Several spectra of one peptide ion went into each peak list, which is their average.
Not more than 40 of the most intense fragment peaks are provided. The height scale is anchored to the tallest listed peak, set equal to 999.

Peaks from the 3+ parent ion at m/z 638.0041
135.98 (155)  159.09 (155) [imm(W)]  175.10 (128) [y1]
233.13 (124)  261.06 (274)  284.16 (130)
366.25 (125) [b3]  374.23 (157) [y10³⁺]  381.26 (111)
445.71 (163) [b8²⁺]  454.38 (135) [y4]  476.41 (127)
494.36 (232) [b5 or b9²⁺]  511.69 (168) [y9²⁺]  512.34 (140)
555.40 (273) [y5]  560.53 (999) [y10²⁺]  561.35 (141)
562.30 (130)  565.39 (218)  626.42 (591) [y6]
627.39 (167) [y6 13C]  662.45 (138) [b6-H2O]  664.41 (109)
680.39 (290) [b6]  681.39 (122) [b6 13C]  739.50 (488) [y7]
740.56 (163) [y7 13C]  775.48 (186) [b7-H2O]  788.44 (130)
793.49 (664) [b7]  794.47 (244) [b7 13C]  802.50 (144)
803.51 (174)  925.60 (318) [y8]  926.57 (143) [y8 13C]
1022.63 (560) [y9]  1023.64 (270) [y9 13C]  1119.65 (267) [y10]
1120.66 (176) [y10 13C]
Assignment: EVHGAWLPPWLATHAAR (confidence 0.99)
Elemental formula: C90H130N26O21; Monoisotopic mass: 1910.9904 Da; Explained intensity: 78%; Order taken from the database: E1-H3, G4-W6, H14-A16

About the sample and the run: The sample was taken from Zea mays. The experiment used HCD for fragmentation. Expect fragment mass errors of up to 0.5 m/z.